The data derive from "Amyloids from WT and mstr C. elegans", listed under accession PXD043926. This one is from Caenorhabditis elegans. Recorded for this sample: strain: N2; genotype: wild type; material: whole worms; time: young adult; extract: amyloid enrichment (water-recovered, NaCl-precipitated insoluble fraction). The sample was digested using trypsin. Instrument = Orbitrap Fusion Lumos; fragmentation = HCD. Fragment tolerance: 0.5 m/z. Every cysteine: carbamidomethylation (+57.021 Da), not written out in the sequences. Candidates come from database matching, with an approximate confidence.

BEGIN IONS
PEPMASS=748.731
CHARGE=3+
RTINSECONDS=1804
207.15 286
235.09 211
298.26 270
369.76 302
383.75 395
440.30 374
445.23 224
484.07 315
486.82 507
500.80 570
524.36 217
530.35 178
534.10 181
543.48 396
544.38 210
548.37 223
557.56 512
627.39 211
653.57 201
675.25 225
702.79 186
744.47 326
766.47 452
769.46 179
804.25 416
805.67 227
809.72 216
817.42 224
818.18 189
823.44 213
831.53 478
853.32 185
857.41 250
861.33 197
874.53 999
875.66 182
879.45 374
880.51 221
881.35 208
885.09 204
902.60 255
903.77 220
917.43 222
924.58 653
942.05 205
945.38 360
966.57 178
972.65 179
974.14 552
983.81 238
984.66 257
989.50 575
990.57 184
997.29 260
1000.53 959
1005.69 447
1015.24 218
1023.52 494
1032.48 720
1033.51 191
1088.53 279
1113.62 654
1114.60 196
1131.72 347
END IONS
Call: FSPSNRDPVIVSAGWDK(carb)VVK
Assignment confidence: 0.40
Assignments: 207.15 (a2), 235.09 (b2), 500.80 (b9^2+), 548.37 (b10-H2O^2+), 557.56 (b10^2+), 804.25 (b7), 817.42 (y6), 857.41 (y7-NH3), 874.53 (y7), 875.66 (y7 iso1), 945.38 (y8), 1000.53 (b9), 1005.69 (y18^2+), 1032.48 (y9), 1033.51 (y9 iso1), 1113.62 (b10), 1114.60 (b10 iso1), 1131.72 (y10)